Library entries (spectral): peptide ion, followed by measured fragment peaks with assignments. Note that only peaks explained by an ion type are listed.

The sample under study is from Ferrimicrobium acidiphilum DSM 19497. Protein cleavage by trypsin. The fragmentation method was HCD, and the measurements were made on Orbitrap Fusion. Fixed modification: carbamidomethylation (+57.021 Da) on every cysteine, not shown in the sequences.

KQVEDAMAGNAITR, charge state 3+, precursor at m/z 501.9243
[
- 631.355/100 (y6)
- 671.339/96 (b6)
- 702.394/75 (y7)
- 802.381/60 (b7)
- 574.332/32 (y5)
- 389.252/26 (y3)
- 460.290/22 (y4)
- 614.328/21 (y6-NH3)
- 600.301/18 (b5)
- 685.364/18 (y7-NH3)
- 276.168/16 (y2)
- 558.264/10 (b11^2)
- 833.430/8 (y8)
- 175.119/8 (y1)
- 437.214/7 (b8^2)
- 1044.478/7 (b10)
]
Est. probability: 0.99

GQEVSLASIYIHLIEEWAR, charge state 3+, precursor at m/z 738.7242
[
- 901.493/100 (y15^2 isotope)
- 1015.548/56 (y17^2 isotope)
- 900.987/50 (y15^2)
- 800.933/42 (y13^2)
- 951.026/38 (y16^2 isotope)
- 1015.046/38 (y17^2)
- 1053.553/29 (y8)
- 950.522/28 (y16^2)
- 186.087/25 (b2)
- 1330.713/23 (y10 isotope)
- 1329.711/22 (y10)
- 315.130/22 (b3)
- 169.061/14 (b2-NH3)
- 916.486/12 (y7)
- 803.404/11 (y6)
- 298.104/9 (b3-NH3)
- 432.232/8 (y3)
]
Est. probability: 0.99